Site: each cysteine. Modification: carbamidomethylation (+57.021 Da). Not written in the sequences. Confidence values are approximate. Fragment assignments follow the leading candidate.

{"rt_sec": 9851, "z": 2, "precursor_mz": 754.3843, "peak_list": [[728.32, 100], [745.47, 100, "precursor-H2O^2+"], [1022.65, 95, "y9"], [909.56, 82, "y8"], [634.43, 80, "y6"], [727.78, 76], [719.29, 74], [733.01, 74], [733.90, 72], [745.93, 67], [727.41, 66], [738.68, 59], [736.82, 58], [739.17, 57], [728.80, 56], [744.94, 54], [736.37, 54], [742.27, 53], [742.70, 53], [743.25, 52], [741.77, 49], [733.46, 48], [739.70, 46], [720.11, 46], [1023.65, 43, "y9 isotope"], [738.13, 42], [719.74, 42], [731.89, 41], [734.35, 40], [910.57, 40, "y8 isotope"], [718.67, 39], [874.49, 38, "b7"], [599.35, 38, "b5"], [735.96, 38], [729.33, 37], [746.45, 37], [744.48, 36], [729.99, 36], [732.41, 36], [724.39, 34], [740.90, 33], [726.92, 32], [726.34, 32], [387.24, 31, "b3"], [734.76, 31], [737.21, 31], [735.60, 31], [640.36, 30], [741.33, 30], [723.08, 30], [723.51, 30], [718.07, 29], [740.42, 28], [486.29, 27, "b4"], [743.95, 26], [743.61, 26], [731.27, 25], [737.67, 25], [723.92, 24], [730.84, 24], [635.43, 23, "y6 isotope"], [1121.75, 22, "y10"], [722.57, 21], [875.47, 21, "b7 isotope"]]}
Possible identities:
1. CPEVLFQPSFVGK | strong
PTMs: only the fixed ones
Monoisotopic mass: 1506.7541 Da
Intensity explained: 22%
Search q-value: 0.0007
Measured neutral mass: 1506.754 Da
Residues whose order the peaks leave open: C1-E3, F6-Q7, P8-K13

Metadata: Experimental condition: organism: marine plankton community; material: particulate biomass on filter; setting: 500 m depth; station: 5. For digestion, trypsin was used. The instrument was Orbitrap Fusion. The fragment scans are low resolution (about ±0.5 m/z).